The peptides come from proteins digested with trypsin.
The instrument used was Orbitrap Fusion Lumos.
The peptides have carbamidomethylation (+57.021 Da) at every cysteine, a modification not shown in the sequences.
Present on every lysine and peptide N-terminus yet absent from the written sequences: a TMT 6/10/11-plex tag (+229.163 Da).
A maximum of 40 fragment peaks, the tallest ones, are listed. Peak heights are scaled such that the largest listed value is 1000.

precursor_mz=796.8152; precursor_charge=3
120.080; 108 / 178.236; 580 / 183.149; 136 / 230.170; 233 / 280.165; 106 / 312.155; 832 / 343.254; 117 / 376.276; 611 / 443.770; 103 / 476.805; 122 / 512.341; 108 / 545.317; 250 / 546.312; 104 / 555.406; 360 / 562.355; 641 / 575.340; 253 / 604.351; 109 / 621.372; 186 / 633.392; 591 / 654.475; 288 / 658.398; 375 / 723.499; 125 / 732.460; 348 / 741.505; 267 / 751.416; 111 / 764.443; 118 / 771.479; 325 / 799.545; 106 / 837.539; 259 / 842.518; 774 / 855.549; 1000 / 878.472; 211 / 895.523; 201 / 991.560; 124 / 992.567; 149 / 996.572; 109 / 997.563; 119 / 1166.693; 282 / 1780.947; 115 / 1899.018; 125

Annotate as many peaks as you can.
whole tag = 230.170 | PVD internal = 312.155 | b1 = 343.254 | y1 = 376.276 | b3 = 555.406 | y2 = 562.355 | y3 = 633.392 | b4 = 654.475 | b5-H2O = 723.499 | y4 = 732.460 | b5 = 741.505 | b6-H2O = 837.539 | b6 = 855.549 | y5 = 895.523 | y6 = 996.572 | b9 = 1166.693

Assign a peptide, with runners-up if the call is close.
LLVVSNPVDILTYVAWK - 98%

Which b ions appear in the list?
b1, b3, b4, b5, b6 and b9.

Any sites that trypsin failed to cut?
No, none.